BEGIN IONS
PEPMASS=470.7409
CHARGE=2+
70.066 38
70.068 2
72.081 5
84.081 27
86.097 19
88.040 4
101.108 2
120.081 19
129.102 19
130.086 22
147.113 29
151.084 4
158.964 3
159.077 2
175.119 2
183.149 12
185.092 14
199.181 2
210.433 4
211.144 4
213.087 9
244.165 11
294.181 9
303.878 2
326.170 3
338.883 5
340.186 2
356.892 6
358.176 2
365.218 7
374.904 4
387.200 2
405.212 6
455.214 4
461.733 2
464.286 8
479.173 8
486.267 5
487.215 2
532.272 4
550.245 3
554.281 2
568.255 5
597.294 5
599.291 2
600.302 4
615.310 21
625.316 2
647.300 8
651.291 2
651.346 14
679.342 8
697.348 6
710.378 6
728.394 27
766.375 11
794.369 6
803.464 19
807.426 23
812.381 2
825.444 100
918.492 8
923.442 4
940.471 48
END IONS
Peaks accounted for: nothing assigned
ID: no confident match
Measured neutral mass: 939.467 Da

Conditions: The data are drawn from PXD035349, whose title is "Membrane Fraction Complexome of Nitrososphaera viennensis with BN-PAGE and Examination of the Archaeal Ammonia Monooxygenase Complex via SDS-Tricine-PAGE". Sample organism: Nitrososphaera viennensis EN76. The study characterises the membrane protein complexes of the ammonia-oxidizing archaeon Nitrososphaera viennensis to determine the subunit composition of the ammonia monooxygenase (AMO) complex. Membrane proteins from bioreactor-grown cells were separated by blue native PAGE, and gel bands were analysed by proteomics. The main AMO band was further resolved by SDS-Tricine-PAGE, and an AmoC band was digested with trypsin, chymotrypsin or GluC to distinguish AmoC homologs. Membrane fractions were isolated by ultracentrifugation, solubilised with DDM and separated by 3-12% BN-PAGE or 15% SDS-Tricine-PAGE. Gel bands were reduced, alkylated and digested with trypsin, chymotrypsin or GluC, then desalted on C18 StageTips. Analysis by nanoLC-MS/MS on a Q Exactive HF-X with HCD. Sample details: strain: EN76; material: membrane fraction; medium: freshwater medium with ammonium chloride and pyruvate; setting: continuous bioreactor culture; extract: n-dodecyl-beta-D-maltoside solubilised membrane proteins, gel bands. The enzyme used for digestion was trypsin. The peak lists were processed by MaxQuant, which moves fragments of known charge to their 1+ m/z.